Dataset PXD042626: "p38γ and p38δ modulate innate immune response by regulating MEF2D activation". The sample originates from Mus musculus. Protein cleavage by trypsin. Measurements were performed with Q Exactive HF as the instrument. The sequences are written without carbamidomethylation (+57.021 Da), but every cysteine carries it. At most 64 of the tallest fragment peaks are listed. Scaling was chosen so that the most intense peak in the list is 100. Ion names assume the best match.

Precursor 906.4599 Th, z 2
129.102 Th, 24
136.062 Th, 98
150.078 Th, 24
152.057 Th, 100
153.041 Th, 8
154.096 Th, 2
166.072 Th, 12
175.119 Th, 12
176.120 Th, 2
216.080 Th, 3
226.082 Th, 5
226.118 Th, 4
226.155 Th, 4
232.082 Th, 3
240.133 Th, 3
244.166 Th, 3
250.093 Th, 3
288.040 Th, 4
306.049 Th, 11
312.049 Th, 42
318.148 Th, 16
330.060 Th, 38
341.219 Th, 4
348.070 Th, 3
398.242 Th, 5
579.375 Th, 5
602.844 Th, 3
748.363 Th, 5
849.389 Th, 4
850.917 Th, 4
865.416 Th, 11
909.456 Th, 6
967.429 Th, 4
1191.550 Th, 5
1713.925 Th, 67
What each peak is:
244.166  y2 +PK
341.219  y3 +P
398.242  y4 +G
909.456  y9
129.102  y1-H2O
226.155  y2-H2O
579.375  b5-H3PO4
Top candidate: KRKPS[Phospho]PEPEGEVGPPK
Conf.: 90%
Also possible: none in contention
Formula: C76H127N22O27P
Bonds covered: 4 of 15
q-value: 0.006
Source protein: Interferon regulatory factor 2-binding protein 2 (Irf2bp2, E9Q1P8)
Organism: Mus musculus
Residues the ladder does not order: K1-E7, P8-V12, P15-K16